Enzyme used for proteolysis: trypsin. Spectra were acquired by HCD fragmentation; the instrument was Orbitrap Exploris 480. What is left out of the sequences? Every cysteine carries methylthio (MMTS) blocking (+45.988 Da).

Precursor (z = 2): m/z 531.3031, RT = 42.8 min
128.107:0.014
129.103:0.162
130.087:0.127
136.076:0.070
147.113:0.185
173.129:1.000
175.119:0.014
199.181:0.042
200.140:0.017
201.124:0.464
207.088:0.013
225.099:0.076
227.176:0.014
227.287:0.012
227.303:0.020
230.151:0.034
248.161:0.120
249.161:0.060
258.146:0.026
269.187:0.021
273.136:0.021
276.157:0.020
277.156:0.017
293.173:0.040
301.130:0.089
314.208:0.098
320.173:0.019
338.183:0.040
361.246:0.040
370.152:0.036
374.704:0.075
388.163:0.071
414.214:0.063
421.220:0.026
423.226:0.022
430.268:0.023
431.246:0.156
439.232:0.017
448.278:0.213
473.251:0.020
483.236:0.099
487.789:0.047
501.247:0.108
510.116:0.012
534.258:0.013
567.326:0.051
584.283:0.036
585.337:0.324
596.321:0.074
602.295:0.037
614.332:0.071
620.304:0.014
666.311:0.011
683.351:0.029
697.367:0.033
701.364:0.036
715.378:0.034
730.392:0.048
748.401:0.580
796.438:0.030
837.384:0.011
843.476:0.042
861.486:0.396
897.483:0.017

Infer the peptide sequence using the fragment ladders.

The precursor is at m/z 531.3031, its charge is 2+, and its neutral mass is 1060.592 Da.

Take water plus a proton (19.018) as the start and read the y series from the C-terminus:
y1 147.113: +128.095 = K
y2 248.161: +101.048 = T
y3 361.246: +113.085 = L/I
y4 448.278: +87.032 = S
y5 585.337: +137.059 = H
y6 748.401: +163.064 = Y
y7 861.486: +113.085 = L/I
What is left from the last y ion to MH+: 200.11 = maybe L/I + S, or T + V; order not shown

b-ion ladder, read starting at the N-terminus, from a single proton (1.007):
b2 201.124: +200.117 = maybe L/I + S, or T + V; order not shown
b3 314.208: +113.084 = L/I
b5 614.332: +300.124 = maybe H + Y, or N + W; order not shown
b6 701.364: +87.032 = S
Step from the last b ion to MH+ less water: 342.22 = an unread stretch

That gives (200.117 Da)LYHSLTK; these steps do not settle the rest. Each L may be isoleucine.

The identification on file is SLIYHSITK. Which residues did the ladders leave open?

- SL: calculated 200.116, observed 200.117
The peptide's calculated mass is 1060.592 Da.

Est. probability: 0.99
Interpreted peaks: 129.10 = y1-H2O, 130.09 = y1-NH3, 136.08 = immonium Y, 147.11 = y1, 173.13 = a2, 199.18 = int. LI-CO, 201.12 = b2, 207.09 = int. HS-H2O, 225.10 = int. HS, 227.18 = int. LI, 230.15 = y2-H2O, 248.16 = y2, 249.16 = int. IY-CO, 273.14 = int. YH-CO, 277.16 = int. IY, 293.17 = y5++, 301.13 = int. YH, 314.21 = b3, 320.17 = int. HSI-H2O, 338.18 = int. HSI, 361.25 = y3, 370.15 = int. YHS-H2O, 374.70 = y6++, 388.16 = int. YHS, 414.21 = int. IYH, 430.27 = y4-H2O, 431.25 = y7++, 439.23 = int. HSIT, 448.28 = y4, 487.79 = y8++, 501.25 = int. IYHS, 567.33 = y5-H2O, 585.34 = y5, 596.32 = b5-H2O, 614.33 = b5, 683.35 = b6-H2O, 701.36 = b6, 730.39 = y6-H2O, 748.40 = y6, 796.44 = b7-H2O, 843.48 = y7-H2O, 861.49 = y7, 897.48 = b8-H2O